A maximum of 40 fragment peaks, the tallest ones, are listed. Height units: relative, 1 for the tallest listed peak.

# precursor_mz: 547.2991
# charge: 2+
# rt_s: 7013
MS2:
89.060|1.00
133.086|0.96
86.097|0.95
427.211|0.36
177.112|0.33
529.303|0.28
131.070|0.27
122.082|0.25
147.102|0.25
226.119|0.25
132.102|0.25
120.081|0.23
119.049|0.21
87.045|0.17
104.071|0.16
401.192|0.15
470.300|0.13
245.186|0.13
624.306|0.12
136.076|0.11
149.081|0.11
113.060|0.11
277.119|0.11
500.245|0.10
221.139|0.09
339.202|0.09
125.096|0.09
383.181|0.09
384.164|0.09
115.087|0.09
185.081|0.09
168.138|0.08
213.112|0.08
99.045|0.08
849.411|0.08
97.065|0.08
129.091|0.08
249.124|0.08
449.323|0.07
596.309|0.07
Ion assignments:
m/z 132.102: y1 +L
m/z 245.186: y2 +L
m/z 470.300: y4 +PQ
m/z 277.119: b2 +FE
m/z 624.306: b5 +SFL
m/z 849.411: b7 +PQ
m/z 249.124: a2
m/z 596.309: a5
m/z 339.202: int(LPQ)
m/z 86.097: immonium L/I
m/z 120.081: immonium F
Top candidate: FESFLPQLL, 98%
Modified residues: none | Formula: C54H80N10O14 | Calculated mass: 1092.5855 Da | Mass error: -1.7 ppm | Bond coverage: 4 of 8 | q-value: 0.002 | Protein: Ubiquitin-conjugating enzyme E2 H (UBE2H, P62256) | Position in protein: 105-113

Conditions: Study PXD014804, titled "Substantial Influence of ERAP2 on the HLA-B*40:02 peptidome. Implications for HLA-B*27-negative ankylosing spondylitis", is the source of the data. The sample under study is from Homo sapiens. The sample: strain: HMy2.C1R transfected with HLA-B*40:02; material: B lymphoblastoid cells; extract: HLA class I-bound peptides (W6/32 immunoaffinity, acid elution). The peptides were not produced by a protease digestion step. Spectra were recorded on Q Exactive using HCD fragmentation.